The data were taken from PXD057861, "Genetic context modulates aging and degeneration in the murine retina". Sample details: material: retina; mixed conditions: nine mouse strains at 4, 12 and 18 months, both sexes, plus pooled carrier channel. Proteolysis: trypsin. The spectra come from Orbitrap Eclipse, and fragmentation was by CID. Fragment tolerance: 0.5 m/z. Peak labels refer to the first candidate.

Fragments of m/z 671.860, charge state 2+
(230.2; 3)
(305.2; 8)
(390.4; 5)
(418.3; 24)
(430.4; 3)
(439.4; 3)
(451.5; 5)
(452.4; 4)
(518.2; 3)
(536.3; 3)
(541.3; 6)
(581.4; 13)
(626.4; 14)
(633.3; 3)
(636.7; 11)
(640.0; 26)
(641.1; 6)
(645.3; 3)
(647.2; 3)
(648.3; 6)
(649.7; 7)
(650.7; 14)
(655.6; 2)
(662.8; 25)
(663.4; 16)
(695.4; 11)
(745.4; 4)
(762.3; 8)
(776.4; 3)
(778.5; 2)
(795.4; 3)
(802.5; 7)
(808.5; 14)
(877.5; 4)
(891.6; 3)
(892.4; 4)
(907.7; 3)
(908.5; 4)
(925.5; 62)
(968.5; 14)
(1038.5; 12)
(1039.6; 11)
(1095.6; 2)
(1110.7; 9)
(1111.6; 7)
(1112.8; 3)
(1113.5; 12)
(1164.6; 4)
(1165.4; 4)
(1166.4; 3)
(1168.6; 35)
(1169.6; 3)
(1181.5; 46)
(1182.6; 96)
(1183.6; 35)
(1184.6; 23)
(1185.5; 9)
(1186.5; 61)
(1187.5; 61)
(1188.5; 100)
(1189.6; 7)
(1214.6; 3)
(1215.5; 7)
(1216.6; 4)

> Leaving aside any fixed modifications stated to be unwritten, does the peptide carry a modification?
Yes, namely a TMTpro tag on the N-terminus and carbamidomethylation on C5.

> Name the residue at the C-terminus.
Arginine (R).

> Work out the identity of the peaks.
y5: 648.3
y6 +N: 762.3
y7 +Y: 925.5
b1 +[TMTpro]-I: 418.3
b2 +Y: 581.4
b3 +N: 695.4
b4 +L: 808.5
b5 +C[Carbamidomethyl]: 968.5
b6 +A: 1039.6
b7 +E: 1168.6
y4-NH3: 518.2
y6-NH3: 745.4
y7-NH3: 908.5
a1: 390.4
p-H2O²⁺: 662.8
b7 13C: 1169.6

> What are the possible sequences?
[TMTpro]-IYNLC[Carbamidomethyl]AER
Confidence: confident, 99%